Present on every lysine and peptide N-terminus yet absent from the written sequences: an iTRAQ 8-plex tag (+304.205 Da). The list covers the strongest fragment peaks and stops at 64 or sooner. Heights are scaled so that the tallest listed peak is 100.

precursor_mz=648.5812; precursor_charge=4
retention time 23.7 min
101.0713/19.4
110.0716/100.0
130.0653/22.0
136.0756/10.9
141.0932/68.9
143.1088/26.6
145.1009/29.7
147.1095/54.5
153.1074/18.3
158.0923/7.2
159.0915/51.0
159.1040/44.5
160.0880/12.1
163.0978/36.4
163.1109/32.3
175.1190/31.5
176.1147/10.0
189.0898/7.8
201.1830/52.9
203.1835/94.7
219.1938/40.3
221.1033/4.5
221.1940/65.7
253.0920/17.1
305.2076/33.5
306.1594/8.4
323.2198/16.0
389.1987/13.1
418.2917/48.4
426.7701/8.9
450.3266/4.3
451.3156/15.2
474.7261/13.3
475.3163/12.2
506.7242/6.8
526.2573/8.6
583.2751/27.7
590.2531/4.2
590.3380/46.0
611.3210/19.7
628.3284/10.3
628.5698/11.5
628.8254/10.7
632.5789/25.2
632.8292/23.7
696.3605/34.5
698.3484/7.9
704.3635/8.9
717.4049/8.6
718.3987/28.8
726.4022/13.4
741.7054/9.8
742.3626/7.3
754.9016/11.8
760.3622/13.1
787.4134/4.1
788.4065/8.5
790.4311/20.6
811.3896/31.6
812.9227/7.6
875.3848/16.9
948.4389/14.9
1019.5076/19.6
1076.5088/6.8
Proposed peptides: {"IGDQWDKQHDLGHM[+15.9949]MR": "80%", "IGDQWDKQHDLGHMM[+15.9949]R": "15%"}
Assignments, taking the likeliest candidate: imm. H = 110.0716, imm. W = 159.0915, b1 = 418.2917, b3 = 590.3380, y6-CH4SO = 696.3605, y7-CH4SO = 811.3896, y1 = 175.1190, b4 = 718.3987, y5-CH4SO = 583.2751, precursor-CH4SO^4 = 632.5789, precursor-CH4SO^4 13C = 632.8292, b8^2 = 790.4311, b10^3 = 611.3210, b6 = 1019.5076, imm. Q = 101.0713, y7 = 875.3848, y8-CH4SO = 948.4389, b7^2 = 726.4022, y8-CH4SO^2 = 474.7261, y6 = 760.3622, b2 = 475.3163, y4-CH4SO = 526.2573, b7-H2O^2 = 717.4049, y2 = 306.1594, y1-NH3 = 158.0923, y8^2 = 506.7242, y9-CH4SO = 1076.5088, y4 = 590.2531

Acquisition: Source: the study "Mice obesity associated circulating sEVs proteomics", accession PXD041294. Recorded for this sample: organism: Mus musculus; strain: C57BL/6; material: circulating small extracellular vesicles from blood; extract: ultracentrifugation-purified small extracellular vesicles, tryptic peptides; diet: control diet and high fat diet samples mixed (iTRAQ). Protease: trypsin. Data acquired on Q Exactive.